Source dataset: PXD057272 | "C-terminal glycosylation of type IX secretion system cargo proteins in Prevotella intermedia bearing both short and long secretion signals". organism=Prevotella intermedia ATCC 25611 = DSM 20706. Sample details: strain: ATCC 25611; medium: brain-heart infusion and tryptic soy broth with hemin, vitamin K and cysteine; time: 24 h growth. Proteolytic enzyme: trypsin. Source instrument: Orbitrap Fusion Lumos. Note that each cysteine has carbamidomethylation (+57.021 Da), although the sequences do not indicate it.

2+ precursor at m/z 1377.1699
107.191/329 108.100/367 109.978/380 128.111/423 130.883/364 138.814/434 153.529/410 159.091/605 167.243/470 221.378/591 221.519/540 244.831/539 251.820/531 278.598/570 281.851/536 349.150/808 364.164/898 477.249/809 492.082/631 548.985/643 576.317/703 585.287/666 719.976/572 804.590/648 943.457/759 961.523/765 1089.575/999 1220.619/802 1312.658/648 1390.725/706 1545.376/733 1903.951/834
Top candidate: SDLNYAWPSSEIAVMGASGAVAVLCGK (probable, 90%)
Modifications: only the fixed ones | Error: +1.9 ppm | Backbone bonds with an ion: 8 of 26 | Precursor neutral mass: 2752.325 Da
Peak annotations: 364.164: y(3) | 477.249: y(4) | 576.317: y(5) | 961.523: y(10) | 1089.575: y(12) | 1220.619: y(13) | 1390.725: y(15) | 1903.951: y(20) | 349.150: int(NYA) | 585.287: int(PSSEIA) | 159.091: W immonium